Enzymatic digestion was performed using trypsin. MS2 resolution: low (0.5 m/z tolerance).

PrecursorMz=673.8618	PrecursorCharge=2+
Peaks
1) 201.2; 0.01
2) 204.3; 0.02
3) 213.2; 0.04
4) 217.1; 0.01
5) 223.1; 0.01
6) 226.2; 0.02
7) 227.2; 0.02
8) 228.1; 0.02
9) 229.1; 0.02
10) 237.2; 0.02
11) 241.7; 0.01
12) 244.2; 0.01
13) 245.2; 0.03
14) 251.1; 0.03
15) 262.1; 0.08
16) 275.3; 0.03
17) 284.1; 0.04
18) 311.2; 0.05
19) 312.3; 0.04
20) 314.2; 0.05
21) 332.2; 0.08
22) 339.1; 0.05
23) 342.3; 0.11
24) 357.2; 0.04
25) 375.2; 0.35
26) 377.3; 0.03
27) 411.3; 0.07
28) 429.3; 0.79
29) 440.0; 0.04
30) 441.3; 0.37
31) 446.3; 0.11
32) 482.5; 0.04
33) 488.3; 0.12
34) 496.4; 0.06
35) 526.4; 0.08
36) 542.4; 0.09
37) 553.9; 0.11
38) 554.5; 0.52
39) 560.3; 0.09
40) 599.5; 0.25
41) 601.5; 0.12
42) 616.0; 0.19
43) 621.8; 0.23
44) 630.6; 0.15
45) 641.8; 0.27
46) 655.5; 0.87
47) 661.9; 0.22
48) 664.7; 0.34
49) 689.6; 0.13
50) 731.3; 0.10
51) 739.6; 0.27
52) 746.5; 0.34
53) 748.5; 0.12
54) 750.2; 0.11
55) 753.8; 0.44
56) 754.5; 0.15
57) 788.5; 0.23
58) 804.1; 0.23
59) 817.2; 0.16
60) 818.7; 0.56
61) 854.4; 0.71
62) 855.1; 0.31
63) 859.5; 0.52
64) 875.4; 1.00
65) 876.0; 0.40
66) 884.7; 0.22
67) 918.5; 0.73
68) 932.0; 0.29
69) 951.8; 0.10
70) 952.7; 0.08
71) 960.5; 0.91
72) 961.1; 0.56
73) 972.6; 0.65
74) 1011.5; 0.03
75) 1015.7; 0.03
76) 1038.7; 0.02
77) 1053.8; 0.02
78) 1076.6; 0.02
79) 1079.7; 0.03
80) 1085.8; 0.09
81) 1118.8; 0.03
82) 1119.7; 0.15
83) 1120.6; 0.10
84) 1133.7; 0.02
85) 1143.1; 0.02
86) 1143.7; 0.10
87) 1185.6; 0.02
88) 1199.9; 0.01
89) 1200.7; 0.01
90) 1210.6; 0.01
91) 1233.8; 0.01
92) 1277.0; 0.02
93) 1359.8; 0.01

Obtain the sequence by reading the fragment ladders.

The precursor m/z of 673.8618 at charge 2+ translates to a neutral mass of 1345.709 Da.

y series, reading in from the C-terminus, initial value water plus a proton (19.018):
y2 204.3: +185.3 = a mass that would fit A + N, or G + K/Q
y3 275.3: +71.0 = A
y4 332.2: +56.9 = G
y5 429.3: +97.1 = P
y6 542.4: +113.1 = L/I
y7 599.5: +57.1 = G
y8 746.5: +147.0 = perhaps F, or M(+15.99)
y9 859.5: +113.0 = L/I
y10 972.6: +113.1 = L/I
y11 1085.8: +113.2 = L/I
Remainder from the last y ion to MH+: 260.9 = a mass that would fit C(+57.02) + T, or F + N, or M(+15.99) + N

Reading from the N-terminal end, the b series starts at a proton (1.007):
b2 262.1: +261.1 = a mass that would fit C(+57.02) + T, or F + N, or M(+15.99) + N
b3 375.2: +113.1 = L/I
b4 488.3: +113.1 = L/I
b5 601.5: +113.2 = L/I
b6 748.5: +147.0 = perhaps F, or M(+15.99)
b8 918.5: +170.0 = a mass that would fit A + V, or G + L/I
b9 1015.7: +97.2 = P
b 1143.7: +128.0 = a mass that would fit K/Q, or A + G
Delta mass, final b ion to full peptide (MH+ minus water): 185.0 = a mass that would fit A + N, or G + K/Q

Reading, N- to C-terminus: [261.1]LLL[147.0]GLPGA[185.3] (unresolved stretches are given as masses). Read L as L or I.

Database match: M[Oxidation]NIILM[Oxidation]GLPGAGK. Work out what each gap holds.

261.1: M[Oxidation]N, 261.078 by calculation
147.0: M[Oxidation], 147.035 by calculation
185.3: GK, 185.116 by calculation
Calculated mass 1345.710 Da; observed 1345.709 Da.

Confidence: 99%
Peak labels:
429.3  y5
918.5  b8
972.6  y10
859.5  y9
375.2  b3
664.7  parent-H2O²⁺
746.5  y8
599.5  y7
788.5  b7-NH3
601.5  b5
748.5  b6
488.3  b4
731.3  b6-NH3
1143.7  b11
1085.8  y11
542.4  y6
262.1  b2
332.2  y4
411.3  y5-H2O
314.2  y4-H2O
357.2  b3-H2O
1015.7  b9
275.3  y3
245.2  b2-NH3
204.3  y2